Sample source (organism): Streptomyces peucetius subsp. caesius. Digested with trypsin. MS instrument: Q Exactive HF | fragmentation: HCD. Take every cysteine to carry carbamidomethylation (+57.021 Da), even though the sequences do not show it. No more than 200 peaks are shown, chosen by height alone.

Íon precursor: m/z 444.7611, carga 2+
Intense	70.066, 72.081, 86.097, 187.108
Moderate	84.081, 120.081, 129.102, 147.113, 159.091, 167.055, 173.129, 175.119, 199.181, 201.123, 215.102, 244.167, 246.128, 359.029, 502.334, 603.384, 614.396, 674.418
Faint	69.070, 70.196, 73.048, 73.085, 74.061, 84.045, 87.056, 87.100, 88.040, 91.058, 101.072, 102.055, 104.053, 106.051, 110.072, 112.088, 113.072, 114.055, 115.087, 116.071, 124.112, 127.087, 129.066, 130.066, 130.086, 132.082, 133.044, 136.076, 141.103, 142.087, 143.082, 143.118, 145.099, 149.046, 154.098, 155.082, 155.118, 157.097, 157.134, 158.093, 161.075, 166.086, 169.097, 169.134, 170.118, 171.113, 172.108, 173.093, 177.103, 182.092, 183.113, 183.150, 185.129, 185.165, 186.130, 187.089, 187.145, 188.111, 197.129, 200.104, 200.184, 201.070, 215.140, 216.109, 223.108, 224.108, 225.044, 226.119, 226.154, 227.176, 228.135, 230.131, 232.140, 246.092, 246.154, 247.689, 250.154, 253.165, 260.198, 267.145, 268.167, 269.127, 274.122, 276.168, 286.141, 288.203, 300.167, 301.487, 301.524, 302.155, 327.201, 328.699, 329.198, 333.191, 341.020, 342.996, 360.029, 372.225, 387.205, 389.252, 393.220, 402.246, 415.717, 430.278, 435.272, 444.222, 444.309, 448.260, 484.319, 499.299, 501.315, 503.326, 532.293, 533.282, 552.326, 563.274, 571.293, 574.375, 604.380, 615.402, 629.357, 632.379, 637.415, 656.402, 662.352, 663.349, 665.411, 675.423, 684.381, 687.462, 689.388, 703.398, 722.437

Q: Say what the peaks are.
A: 72.081 = imm(V) | 73.085 = imm(V) isotope | 74.061 = imm(T) | 86.097 = imm(L/I) | 87.100 = imm(L/I) isotope | 88.040 = a(1) | 112.088 = imm(R-NH3) | 158.093 = y(1)-NH3 | 175.119 = y(1) | 187.108 = a(2) | 188.111 = a(2) isotope | 215.102 = b(2) | 276.168 = y(2) | 286.141 = b(3) | 372.225 = y(3)-NH3 | 389.252 = y(3) | 502.334 = y(4) | 603.384 = y(5) | 674.418 = y(6) | 675.423 = y(6) isotope

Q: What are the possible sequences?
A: DVATLLTR, probability 95%

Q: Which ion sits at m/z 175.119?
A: It is y(1) at m/z 175.119: the last residue (R), charge 1+.